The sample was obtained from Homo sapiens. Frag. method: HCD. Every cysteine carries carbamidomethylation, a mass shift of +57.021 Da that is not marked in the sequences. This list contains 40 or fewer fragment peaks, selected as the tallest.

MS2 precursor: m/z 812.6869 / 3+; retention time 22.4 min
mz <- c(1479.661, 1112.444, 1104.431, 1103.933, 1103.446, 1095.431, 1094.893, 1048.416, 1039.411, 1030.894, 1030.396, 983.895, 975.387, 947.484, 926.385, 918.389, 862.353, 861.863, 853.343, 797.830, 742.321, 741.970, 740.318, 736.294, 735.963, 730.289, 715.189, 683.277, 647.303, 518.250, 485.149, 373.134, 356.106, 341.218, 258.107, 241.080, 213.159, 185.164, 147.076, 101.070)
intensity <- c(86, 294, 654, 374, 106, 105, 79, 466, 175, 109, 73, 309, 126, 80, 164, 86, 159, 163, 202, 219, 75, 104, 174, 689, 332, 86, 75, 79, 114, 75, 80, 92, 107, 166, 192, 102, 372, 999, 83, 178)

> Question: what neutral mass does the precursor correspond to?
2435.039 Da, where the mass equals 3 times (m/z − 1.00728).

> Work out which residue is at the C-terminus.
Glutamine (Q)

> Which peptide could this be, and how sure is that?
{"LVQEDEQDNCEETAKENKEQ": 0.99}

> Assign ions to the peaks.
147.076 = y1, 518.250 = y4, 647.303 = y5, 947.484 = y8, 740.318 = y12^2, 797.830 = y13^2, 861.863 = y14^2, 926.385 = y15^2, 983.895 = y16^2, 1048.416 = y17^2, 1112.444 = y18^2, 741.970 = y18^3, 213.159 = b2, 341.218 = b3, 258.107 = y2-H2O, 853.343 = y14-NH3^2, 975.387 = y16-NH3^2, 1039.411 = y17-H2O^2, 1103.446 = y18-H2O^2, 1103.933 = y18-NH3^2, 185.164 = a2, 373.134 = internal QED, 101.070 = imm Q, 1104.431 = y18-NH3^2 iso1